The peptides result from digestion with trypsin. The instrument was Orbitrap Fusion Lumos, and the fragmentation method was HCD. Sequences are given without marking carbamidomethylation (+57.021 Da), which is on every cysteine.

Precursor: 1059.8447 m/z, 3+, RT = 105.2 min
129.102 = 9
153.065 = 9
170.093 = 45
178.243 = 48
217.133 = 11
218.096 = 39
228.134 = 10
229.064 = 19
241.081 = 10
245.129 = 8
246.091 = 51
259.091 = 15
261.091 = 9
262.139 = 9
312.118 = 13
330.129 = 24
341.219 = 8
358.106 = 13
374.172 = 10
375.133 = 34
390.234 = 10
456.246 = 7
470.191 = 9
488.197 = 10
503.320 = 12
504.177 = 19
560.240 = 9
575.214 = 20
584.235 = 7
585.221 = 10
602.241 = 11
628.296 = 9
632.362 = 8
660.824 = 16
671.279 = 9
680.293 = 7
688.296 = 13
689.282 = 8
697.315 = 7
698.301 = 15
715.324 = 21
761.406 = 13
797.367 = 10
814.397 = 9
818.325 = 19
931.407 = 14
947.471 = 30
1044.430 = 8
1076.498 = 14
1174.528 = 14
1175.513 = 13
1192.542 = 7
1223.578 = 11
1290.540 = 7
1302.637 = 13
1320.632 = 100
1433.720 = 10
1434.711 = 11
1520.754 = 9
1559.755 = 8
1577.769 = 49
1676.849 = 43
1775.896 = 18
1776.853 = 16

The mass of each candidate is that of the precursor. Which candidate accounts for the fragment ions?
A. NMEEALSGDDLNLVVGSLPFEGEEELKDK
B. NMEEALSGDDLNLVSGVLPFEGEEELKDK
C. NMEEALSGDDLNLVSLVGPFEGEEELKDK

Choose A, NMEEALSGDDLNLVVGSLPFEGEEELKDK. Matched fragment ions of the b and y series: 20 for A, 18 for B and 17 for C.

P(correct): 99%
Peak identities: 129.10 (y1-H2O), 217.13 (int. PF-CO), 218.10 (a2), 228.13 (int. LN), 229.06 (b2-NH3), 241.08 (int. EE-H2O), 245.13 (int. PF), 246.09 (b2), 259.09 (int. EE), 261.09 (int. ME), 262.14 (y2), 312.12 (int. EEA-H2O), 330.13 (int. EEA), 341.22 (int. LNL), 358.11 (b3-NH3), 374.17 (int. PFE), 375.13 (b3), 390.23 (y3), 456.25 (int. DLNL), 503.32 (y4), 504.18 (b4), 575.21 (b5), 632.36 (y5), 660.82 (y11 2+), 671.28 (b6-NH3), 688.30 (b6), 689.28 (int. PFEGEE), 761.41 (y6), 947.47 (y8), 1076.50 (y9), 1223.58 (y10), 1302.64 (y11-H2O), 1320.63 (y11), 1433.72 (y12), 1520.75 (y13), 1559.76 (y14-H2O), 1577.77 (y14), 1676.85 (y15), 1775.90 (y16)